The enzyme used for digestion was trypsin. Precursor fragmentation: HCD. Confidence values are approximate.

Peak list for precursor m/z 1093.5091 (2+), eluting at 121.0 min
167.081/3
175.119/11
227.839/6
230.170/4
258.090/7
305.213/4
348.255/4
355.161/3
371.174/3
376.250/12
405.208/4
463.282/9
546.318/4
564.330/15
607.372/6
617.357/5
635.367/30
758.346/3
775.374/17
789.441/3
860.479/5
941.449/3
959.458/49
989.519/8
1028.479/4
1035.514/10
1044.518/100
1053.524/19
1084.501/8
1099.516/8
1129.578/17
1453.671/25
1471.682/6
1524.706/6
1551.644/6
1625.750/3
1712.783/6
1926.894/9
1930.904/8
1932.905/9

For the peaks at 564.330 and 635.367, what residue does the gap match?
Peak-to-peak difference 71.037; matches alanine (A), residue mass 71.037.

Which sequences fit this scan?
* [+304.2071]-ASTAPGAEAS[+79.9663]PSPC[+57.0215]ITER | confident, 98%

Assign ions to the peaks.
175.119 [y1], 258.090 [int(PC[+57.0215])], 305.213 [whole tag], 348.255 [a1], 355.161 [int(PGAE)], 371.174 [int(PC[+57.0215]I)], 376.250 [b1], 405.208 [y3], 463.282 [b2], 546.318 [b3-H2O], 564.330 [b3], 607.372 [a4], 617.357 [b4-H2O], 635.367 [b4], 758.346 [y6-NH3], 775.374 [y6], 789.441 [b6], 860.479 [b7], 941.449 [y8-H2O], 959.458 [y8], 989.519 [b8], 1028.479 [y9-H3PO4], 1044.518 [parent-H3PO4++], 1084.501 [parent-H2O++], 1099.516 [y10-H3PO4], 1129.578 [b10-H3PO4], 1453.671 [y14-H3PO4], 1524.706 [y15-H3PO4], 1551.644 [y14], 1625.750 [y16-H3PO4], 1712.783 [y17-H3PO4]

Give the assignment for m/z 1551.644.
m/z 1551.644 represents y14, namely the last 14 residues (PGAEASPSPCITER), charge 1+.

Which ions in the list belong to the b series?
b1, b2, b3, b4, b6, b7 and b8.

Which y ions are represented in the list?
y1, y3, y6, y8 and y14.